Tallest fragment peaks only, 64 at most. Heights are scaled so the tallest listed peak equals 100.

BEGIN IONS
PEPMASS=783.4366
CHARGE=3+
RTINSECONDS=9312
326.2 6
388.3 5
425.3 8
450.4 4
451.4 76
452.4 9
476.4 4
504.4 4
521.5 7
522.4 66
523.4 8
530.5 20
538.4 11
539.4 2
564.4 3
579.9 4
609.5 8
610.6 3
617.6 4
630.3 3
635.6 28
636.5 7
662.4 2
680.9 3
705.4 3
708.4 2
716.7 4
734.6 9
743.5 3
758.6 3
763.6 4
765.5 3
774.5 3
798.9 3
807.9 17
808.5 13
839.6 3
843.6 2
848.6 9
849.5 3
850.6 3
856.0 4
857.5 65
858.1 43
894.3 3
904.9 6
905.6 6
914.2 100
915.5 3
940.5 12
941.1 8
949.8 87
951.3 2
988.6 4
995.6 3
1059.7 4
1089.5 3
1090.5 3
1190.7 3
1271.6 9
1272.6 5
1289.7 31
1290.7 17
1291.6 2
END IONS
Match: TWGADVINMTTVPEVVLAK(+304.21)
Confidence: firm, 99%
Modified residues: a TMTpro tag on K19 | Molecular formula: C100[13C]7H175N23[15N]2O31S | Monoisotopic mass: 2347.2782 Da | Error: +4.2 ppm | Explained intensity: 75% | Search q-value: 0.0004 | Protein: S-methyl-5'-thioadenosine phosphorylase (MTAP, Q13126) | Protein's organism: Homo sapiens | Order not fixed by the main ion series: T1-V6, N8-M9, P13-E14
Assignments: {"b(17) 2+": 914.2, "b(18) 2+": 949.8, "y(1)": 451.4, "y(2)": 522.4, "b(8) or b(16) 2+": 857.5, "b(12)": 1289.7, "y(3)": 635.6, "y(7) 2+": 530.5, "b(15) 2+": 807.9, "b(12) isotope": 1290.7, "b(18)-H2O 2+": 940.5, "b(16)-H2O 2+": 848.6, "y(4)": 734.6, "y(1) isotope": 452.4, "b(12)-H2O": 1271.6, "y(2) isotope": 523.4, "y(8) 2+": 579.9, "y(2)-H2O": 504.4, "y(7)": 1059.7, "y(3)-H2O": 617.6, "b(9)": 988.6, "b(11)": 1190.7, "b(7)": 743.5, "b(15)-H2O 2+": 798.9, "b(6)": 630.3, "b(14) 2+": 758.6, "y(10) 2+": 680.9, "b(10)": 1089.5}

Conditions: The origin of the sample is Homo sapiens. Experimental condition: strain: Ramos; material: cells. enzyme=trypsin. Note that fragmentation was by CID. Fragment tolerance: 0.5 m/z.